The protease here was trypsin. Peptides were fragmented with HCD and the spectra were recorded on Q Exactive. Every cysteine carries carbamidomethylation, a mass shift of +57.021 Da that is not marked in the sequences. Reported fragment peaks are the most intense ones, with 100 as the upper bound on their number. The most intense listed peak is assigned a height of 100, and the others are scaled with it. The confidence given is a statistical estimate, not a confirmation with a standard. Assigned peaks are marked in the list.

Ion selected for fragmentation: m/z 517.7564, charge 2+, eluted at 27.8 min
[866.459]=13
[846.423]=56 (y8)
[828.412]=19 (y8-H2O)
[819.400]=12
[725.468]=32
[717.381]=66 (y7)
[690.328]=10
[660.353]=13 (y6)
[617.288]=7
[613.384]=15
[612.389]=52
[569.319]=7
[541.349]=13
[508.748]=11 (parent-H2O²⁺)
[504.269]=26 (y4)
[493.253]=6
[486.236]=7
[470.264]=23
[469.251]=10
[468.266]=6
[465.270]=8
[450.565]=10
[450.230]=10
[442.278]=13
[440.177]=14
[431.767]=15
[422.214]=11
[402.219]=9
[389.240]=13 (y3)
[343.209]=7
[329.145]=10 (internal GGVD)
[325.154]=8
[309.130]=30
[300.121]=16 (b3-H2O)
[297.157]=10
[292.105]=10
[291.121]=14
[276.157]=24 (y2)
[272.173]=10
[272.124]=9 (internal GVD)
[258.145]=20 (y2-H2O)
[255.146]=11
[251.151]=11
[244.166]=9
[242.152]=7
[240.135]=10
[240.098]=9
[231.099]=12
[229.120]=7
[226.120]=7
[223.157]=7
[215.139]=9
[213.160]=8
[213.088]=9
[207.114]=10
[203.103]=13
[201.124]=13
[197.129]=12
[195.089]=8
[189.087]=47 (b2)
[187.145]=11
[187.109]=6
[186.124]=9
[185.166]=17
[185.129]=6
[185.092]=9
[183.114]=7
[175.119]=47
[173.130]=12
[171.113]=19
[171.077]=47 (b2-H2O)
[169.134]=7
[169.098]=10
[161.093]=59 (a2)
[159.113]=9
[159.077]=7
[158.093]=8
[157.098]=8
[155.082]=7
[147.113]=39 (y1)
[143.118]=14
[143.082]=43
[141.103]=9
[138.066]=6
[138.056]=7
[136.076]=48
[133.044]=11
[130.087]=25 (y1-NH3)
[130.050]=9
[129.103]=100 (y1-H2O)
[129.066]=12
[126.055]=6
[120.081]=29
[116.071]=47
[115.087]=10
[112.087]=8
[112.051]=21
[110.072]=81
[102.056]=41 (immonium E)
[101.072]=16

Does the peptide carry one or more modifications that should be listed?
No, there is none to report.

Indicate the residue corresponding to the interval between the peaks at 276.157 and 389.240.
Gap 113.083: leucine or isoleucine (L/I), residue mass 113.084.

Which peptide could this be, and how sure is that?
  STEGGVDIEK | very strong

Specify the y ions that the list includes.
y1, y2, y3, y4, y6, y7 and y8.